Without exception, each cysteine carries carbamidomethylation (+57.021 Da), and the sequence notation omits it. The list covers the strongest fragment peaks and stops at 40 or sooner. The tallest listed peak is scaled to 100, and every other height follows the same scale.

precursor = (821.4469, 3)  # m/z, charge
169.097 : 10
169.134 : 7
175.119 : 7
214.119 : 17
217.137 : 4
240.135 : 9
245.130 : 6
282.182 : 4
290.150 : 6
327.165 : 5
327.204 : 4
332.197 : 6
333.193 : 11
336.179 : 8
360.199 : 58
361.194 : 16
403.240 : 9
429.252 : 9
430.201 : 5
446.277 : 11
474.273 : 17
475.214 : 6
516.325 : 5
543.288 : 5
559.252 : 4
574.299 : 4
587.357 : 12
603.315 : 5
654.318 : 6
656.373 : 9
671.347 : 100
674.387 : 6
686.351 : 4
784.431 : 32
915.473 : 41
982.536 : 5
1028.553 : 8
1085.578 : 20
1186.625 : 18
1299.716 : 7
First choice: AAAFLLSPAASYLTGIMLPVDGGAR (99%)
Molecular formula: C112H180N28O32S
Calculated monoisotopic mass: 2461.3039 Da
Explained intensity: 84%
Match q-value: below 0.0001
Protein's organism: Streptomyces peucetius
Peak annotations:
169.097 : 10 int PA
169.134 : 7 n/a
175.119 : 7 y1
214.119 : 17 b3
217.137 : 4 int IM-CO
240.135 : 9 int PAA
245.130 : 6 int IM
282.182 : 4 n/a
290.150 : 6 int AAF
327.165 : 5 int SPAA
327.204 : 4 n/a
332.197 : 6 int AFL
333.193 : 11 n/a
336.179 : 8 y7 2+
360.199 : 58 y4
361.194 : 16 n/a
403.240 : 9 n/a
429.252 : 9 n/a
430.201 : 5 n/a
446.277 : 11 a5
474.273 : 17 b5
475.214 : 6 n/a
516.325 : 5 n/a
543.288 : 5 y11 2+
559.252 : 4 n/a
574.299 : 4 y6
587.357 : 12 b6
603.315 : 5 int PAASYL
654.318 : 6 y7-NH3
656.373 : 9 b7-H2O
671.347 : 100 y7
674.387 : 6 b7
686.351 : 4 n/a
784.431 : 32 y8
915.473 : 41 y9
982.536 : 5 b11-H2O
1028.553 : 8 y10
1085.578 : 20 y11
1186.625 : 18 y12
1299.716 : 7 y13

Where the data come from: Sample: Streptomyces peucetius subsp. caesius. Proteins were digested with trypsin. Fragment spectra were generated by HCD and measured on Q Exactive HF.